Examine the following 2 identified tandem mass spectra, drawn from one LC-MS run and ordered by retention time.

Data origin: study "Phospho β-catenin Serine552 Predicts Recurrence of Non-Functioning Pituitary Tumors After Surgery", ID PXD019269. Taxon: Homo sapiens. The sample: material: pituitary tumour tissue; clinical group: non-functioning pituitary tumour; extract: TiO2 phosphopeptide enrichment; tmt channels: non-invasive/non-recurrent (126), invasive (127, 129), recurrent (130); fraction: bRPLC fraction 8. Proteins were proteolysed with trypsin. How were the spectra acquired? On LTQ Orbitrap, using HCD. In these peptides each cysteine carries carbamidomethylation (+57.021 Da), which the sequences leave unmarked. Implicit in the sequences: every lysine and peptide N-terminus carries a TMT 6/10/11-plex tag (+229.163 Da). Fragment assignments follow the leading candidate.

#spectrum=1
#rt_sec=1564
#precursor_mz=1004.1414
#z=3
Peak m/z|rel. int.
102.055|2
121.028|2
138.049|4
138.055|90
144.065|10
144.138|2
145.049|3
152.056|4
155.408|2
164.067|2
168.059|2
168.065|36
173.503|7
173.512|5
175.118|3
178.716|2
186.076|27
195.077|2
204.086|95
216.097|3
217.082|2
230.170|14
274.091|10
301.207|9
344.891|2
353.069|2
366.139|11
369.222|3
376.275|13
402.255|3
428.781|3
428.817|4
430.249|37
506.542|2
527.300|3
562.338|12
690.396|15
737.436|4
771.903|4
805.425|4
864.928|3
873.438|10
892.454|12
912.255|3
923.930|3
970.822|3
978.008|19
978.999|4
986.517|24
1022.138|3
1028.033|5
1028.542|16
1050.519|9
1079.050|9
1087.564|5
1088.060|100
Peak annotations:
mz,ion
376.275,y1+
562.338,y3+
690.396,y4+
805.425,y5+
892.454,y6+
1050.519,y8+
771.903,y13++
301.207,b1+
430.249,b2+
527.300,b3+
737.436,b5+
402.255,a2+
138.055,ox HexNAc fragment
144.065,ox HexNAc fragment
168.065,ox HexNAc-2H2O
186.076,ox HexNAc-H2O
204.086,ox HexNAc
366.139,ox HexHexNAc
986.517,Y0++
1088.060,Y1++
102.055,E immonium
230.170,intact tag
Sequences that fit:
1) AEPPLNASASDQGEK plus an N-glycan near 1038 Da; its composition is open - good

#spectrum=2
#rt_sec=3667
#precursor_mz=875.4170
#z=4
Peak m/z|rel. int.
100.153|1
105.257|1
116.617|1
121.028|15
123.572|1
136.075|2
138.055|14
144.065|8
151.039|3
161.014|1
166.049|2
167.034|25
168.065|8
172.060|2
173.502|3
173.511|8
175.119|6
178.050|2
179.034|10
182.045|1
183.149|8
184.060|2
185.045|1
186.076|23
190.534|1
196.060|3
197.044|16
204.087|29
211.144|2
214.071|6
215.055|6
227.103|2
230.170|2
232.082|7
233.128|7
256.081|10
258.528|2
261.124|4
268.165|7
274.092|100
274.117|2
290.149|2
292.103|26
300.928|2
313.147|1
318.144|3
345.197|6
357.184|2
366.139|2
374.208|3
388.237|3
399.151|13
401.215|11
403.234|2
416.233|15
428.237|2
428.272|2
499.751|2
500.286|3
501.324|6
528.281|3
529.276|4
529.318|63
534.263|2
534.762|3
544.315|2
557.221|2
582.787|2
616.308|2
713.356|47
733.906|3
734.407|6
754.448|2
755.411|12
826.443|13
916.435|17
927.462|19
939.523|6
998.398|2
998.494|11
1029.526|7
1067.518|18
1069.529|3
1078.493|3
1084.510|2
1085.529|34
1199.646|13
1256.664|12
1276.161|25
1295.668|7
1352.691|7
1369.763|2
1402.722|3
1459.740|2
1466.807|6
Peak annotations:
mz,ion
175.119,y1+
401.215,y3+
529.276,y5+
616.308,y6+
713.356,y7+
357.184,y7++
826.443,y8+
939.523,y9+
1199.646,y11+
1256.664,y12+
1369.763,y13+
1466.807,y14+
733.906,y14++
345.197,b1+
416.233,b2+
529.318,b3+
755.411,b5+
927.462,b7+
998.494,b8+
1085.529,b9+
1295.668,b11+
1352.691,b12+
1067.518,b9-H2O+
388.237,a2+
501.324,a3+
138.055,ox HexNAc fragment
144.065,ox HexNAc fragment
168.065,ox HexNAc-2H2O
186.076,ox HexNAc-H2O
204.087,ox HexNAc
274.092,ox NeuAc-H2O
292.103,ox NeuAc
366.139,ox HexHexNAc
1276.161,Y0++
183.149,LP-CO internal
211.144,LP internal
227.103,PE internal
233.128,PY-CO internal
261.124,PY internal
268.165,PLG internal
318.144,GPY internal
374.208,PYL internal
399.151,PEGD internal
528.281,PLGPY internal
557.221,PEGDAS internal
136.075,Y immonium
230.170,intact tag
Sequences that fit:
1) DALPEGDASPLGPYLLPSGAPER with O-linked sugar of composition HexNAc1Hex1NeuAc2 (+947.323 Da); the site is not settled - good